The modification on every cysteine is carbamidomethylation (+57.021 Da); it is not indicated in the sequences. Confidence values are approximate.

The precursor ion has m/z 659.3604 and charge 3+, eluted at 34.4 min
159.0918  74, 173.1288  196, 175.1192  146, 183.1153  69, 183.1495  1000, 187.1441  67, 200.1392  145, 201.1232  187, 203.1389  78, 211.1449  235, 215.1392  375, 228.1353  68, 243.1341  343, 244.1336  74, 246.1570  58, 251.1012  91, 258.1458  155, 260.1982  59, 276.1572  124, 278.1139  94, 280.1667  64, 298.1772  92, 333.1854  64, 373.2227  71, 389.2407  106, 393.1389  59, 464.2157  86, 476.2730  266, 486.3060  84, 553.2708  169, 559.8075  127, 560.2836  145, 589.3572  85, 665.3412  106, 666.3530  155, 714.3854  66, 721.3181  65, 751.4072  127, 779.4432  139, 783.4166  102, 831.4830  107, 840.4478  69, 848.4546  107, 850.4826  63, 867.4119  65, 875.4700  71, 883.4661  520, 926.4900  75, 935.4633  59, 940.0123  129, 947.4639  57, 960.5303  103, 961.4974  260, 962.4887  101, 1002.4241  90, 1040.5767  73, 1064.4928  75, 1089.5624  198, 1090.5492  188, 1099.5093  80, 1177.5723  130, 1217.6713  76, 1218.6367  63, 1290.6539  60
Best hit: PISLNSFKEEELISLEK [99%]
Mods: none
Formula: C89H146N20O30
Calculated mass: 1975.0514 Da
Mass error: +4.0 ppm
Share of listed intensity explained: 39%
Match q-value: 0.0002
Measured neutral mass: 1975.059 Da
Marked peaks: 183.15 (a2), 211.14 (b2), 258.15 (y2-H2O), 276.16 (y2), 280.17 (b3-H2O), 298.18 (b3), 389.24 (y3), 476.27 (y4), 589.36 (y5), 783.42 (y13++), 831.48 (y7), 883.47 (y15++), 940.01 (y16++), 960.53 (y8), 1089.56 (y9), 1217.67 (y10)

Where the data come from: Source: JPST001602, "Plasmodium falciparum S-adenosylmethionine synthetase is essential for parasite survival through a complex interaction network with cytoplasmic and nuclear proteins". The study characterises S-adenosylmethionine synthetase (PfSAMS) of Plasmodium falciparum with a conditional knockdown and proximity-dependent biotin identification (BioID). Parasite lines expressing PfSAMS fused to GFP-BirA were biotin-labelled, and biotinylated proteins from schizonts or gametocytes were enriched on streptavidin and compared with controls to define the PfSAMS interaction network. Sample details: organism: Plasmodium falciparum; strain: NF54; extract: streptavidin pull-down of biotinylated proteins; method: nanoLC-MS/MS Orbitrap Exploris 480 DDA positive mode. The protein sample was treated with trypsin for digestion. Precursor fragmentation: HCD.